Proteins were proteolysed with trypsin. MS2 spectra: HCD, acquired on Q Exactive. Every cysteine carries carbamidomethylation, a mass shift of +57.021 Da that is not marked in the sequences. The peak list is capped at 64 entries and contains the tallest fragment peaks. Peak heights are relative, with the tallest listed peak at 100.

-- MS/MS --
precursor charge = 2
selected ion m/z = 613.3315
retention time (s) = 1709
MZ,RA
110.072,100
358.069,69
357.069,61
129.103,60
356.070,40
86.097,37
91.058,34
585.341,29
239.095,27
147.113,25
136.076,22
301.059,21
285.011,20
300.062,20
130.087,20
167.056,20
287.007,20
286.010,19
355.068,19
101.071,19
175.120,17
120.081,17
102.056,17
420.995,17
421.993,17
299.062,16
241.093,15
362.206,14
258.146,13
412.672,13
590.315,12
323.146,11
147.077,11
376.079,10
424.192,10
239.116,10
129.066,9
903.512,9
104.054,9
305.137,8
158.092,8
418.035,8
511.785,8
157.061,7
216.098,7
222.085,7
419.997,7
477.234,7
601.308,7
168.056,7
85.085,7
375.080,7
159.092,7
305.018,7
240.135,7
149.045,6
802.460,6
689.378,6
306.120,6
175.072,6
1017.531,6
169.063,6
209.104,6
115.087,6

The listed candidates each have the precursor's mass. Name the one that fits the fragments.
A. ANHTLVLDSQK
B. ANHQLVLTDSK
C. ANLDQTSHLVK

The answer is A. Count the b and y ions that match: 9 for A, 3 for B and 1 for C.

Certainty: near certain, 99%
Peak identities: Imm-H = 110.072; y1-H2O = 129.103; Imm-L/I = 86.097; y1 = 147.113; y1-NH3 = 130.087; Imm-Q = 101.071; y3 = 362.206; y2-NH3 = 258.146; y5 = 590.315; b3 = 323.146; b4 = 424.192; y8 = 903.512; b3-H2O = 305.137; a2 = 158.092; y9-H2O 2+ = 511.785; y4 = 477.234; y7 = 802.460; y6 = 689.378; b3-NH3 = 306.120; b2-NH3 = 169.063